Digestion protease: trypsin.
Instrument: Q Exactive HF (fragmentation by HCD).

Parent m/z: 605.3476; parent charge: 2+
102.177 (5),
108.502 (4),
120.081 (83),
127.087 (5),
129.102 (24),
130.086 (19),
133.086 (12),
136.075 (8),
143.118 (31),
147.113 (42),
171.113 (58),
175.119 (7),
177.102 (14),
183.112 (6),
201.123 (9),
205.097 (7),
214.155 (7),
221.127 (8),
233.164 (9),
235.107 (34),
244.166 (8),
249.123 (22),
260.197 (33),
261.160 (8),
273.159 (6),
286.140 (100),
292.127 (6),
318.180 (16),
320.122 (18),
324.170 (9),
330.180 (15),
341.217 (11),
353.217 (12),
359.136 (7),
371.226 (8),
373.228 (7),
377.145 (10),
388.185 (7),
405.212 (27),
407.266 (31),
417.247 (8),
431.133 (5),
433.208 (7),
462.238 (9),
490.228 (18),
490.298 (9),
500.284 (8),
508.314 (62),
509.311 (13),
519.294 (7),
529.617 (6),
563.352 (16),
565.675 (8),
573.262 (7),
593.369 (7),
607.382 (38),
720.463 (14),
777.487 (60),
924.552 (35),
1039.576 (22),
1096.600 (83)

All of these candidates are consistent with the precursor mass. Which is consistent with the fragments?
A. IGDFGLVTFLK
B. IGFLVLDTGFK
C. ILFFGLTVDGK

Answer: A
The counts of b and y ions that match are 14 for A, 5 for B and 2 for C.

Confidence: very strong
Peaks accounted for: 147.11 -> y1; 260.20 -> y2; 407.27 -> y3; 508.31 -> y4; 607.38 -> y5; 720.46 -> y6; 777.49 -> y7; 924.55 -> y8; 1039.58 -> y9; 1096.60 -> y10; 171.11 -> b2; 286.14 -> b3; 433.21 -> b4; 490.23 -> b5; 129.10 -> y1-H2O; 130.09 -> y1-NH3; 490.30 -> y4-H2O; 143.12 -> a2; 405.21 -> a4; 177.10 -> FG-CO internal; 183.11 -> VT-H2O internal; 201.12 -> VT internal; 205.10 -> FG internal; 221.13 -> TF-CO internal; 233.16 -> FL-CO internal; 249.12 -> TF internal; 261.16 -> FL internal; 318.18 -> FGL internal; 320.12 -> GDF internal; 371.23 -> GLVT internal; 377.15 -> GDFG internal; 417.25 -> FGLV internal; 120.08 -> Imm-F